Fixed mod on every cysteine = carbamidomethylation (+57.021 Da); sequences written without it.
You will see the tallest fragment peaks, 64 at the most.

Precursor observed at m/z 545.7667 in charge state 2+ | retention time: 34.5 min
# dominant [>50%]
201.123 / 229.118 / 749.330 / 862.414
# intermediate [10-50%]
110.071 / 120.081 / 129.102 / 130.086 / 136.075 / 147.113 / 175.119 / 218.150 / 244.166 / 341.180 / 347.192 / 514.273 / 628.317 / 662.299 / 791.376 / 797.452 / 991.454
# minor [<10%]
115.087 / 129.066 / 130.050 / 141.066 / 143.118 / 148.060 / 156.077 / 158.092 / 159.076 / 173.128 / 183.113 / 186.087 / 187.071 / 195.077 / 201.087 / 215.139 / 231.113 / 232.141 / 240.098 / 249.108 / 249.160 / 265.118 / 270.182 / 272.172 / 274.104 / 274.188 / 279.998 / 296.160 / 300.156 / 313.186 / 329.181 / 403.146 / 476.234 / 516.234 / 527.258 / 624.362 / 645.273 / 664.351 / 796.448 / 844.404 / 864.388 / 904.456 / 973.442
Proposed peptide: VELSDAEEAK
Estimated confidence: near certain, 99%
Other candidates: none in contention
Mods: none | Molecular formula: C45H75N11O20 | Monoisotopic mass: 1089.5190 Da | Precursor error: -0.1 ppm | Share of listed intensity explained: 55% | Bonds covered: 8 of 9 | Neutral mass: 1089.519 Da | Order not shown by the fragments: D5-A6
Assignments:
mz,ion
147.113,y1+
218.150,y2+
347.192,y3+
476.234,y4+
662.299,y6+
749.330,y7+
862.414,y8+
991.454,y9+
229.118,b2+
129.102,y1-H2O+
130.086,y1-NH3+
329.181,y3-H2O+
645.273,y6-NH3+
844.404,y8-H2O+
973.442,y9-H2O+
201.123,a2+
159.076,internal-DA-CO
187.071,internal-DA
201.087,internal-AE
274.104,internal-SDA
403.146,internal-SDAE

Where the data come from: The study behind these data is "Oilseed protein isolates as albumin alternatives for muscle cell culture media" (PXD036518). Experimental condition: organism: Brassica napus; material: rapeseed protein isolate; extract: alkaline extraction, acid precipitation, soluble at pH 7.2, ultrafiltration 3 kDa. The peptides come from proteins digested with trypsin. Mass spectrometer: Orbitrap Exploris 480. Fragmentation method: HCD.